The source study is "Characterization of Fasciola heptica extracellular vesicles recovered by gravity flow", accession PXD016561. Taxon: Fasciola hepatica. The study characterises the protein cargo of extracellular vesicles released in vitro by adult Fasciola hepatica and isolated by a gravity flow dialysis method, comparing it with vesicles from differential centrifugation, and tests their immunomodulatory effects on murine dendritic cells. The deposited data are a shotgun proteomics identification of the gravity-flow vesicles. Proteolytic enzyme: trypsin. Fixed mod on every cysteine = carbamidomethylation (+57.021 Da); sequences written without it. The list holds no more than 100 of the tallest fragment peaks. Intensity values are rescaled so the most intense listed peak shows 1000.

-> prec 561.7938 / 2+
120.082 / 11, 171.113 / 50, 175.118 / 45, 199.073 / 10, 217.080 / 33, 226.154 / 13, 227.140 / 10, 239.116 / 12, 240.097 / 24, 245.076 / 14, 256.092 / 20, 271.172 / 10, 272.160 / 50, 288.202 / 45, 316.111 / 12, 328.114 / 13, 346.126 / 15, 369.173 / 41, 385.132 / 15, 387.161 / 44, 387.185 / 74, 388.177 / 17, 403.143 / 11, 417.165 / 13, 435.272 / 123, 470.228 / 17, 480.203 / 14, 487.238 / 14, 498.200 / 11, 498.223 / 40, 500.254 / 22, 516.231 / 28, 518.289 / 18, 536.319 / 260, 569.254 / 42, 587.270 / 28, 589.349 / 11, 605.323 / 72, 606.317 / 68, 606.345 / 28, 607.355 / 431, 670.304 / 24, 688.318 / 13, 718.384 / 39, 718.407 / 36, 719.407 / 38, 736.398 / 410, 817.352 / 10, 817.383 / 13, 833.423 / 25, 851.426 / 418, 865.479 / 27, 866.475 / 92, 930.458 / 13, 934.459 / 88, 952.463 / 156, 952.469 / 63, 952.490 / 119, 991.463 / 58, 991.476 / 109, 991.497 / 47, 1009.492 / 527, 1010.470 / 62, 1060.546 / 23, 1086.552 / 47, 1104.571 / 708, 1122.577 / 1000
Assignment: LGTDEATFIR (confident)
Intensity explained: 69% | Bonds covered: 9 of 9 | Protein: Annexin (D915_000997, A0A4E0S3V8) | Organism: Fasciola hepatica | Precursor neutral mass: 1121.573 Da | Order not shown by the fragments: none
Annotated peaks:
  120.082 F immonium
  171.113 b2
  175.118 y1
  199.073 internal TD-18
  217.080 internal TD
  245.076 internal DE
  271.172 y2-17
  272.160 b3
  288.202 y2
  316.111 internal DEA
  328.114 internal TDE-18
  346.126 internal TDE
  369.173 b4-18
  387.185 b4
  403.143 internal GTDE
  435.272 y3
  498.223 b5-18
  516.231 b5
  536.319 y4
  569.254 b6-18
  587.270 b6
  589.349 y5-18
  607.355 y5
  670.304 b7-18
  688.318 b7
  718.384 y6-18
  736.398 y6
  817.383 b8-18
  833.423 y7-18
  851.426 y7
  930.458 b9-18
  934.459 y8-18
  952.469 y8
  991.476 y9-18
  1009.492 y9
  1122.577 prec